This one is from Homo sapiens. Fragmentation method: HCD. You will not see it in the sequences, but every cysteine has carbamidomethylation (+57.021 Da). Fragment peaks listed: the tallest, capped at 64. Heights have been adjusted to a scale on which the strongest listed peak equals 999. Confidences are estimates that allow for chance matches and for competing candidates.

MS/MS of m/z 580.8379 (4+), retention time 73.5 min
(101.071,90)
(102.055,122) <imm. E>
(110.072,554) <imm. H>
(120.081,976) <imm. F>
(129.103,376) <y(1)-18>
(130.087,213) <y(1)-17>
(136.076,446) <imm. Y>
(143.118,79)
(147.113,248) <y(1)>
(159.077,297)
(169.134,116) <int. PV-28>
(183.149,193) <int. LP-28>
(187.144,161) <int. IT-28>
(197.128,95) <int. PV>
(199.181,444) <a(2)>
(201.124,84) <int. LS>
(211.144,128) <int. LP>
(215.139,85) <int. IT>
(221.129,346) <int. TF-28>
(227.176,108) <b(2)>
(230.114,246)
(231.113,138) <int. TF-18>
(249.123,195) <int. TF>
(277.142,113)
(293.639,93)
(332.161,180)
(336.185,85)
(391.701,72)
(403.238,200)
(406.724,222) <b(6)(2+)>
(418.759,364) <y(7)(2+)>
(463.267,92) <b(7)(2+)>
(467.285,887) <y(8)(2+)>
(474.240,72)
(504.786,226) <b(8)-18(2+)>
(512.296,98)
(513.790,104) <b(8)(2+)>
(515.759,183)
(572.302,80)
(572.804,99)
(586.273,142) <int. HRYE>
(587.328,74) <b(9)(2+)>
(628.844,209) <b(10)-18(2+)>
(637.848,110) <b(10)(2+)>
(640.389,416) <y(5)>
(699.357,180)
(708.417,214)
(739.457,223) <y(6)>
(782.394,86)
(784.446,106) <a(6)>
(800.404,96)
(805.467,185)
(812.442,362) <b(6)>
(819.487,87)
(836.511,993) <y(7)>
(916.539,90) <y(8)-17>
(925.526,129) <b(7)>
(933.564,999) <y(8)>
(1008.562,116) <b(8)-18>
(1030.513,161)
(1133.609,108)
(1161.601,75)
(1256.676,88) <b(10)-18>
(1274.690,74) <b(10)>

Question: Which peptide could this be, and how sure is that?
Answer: ILHRYEITFTLPPVHRLSK
Estimated confidence: high
Alternative assignments: n/a

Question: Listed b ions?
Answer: b2, b6, b7, b8, b9 and b10.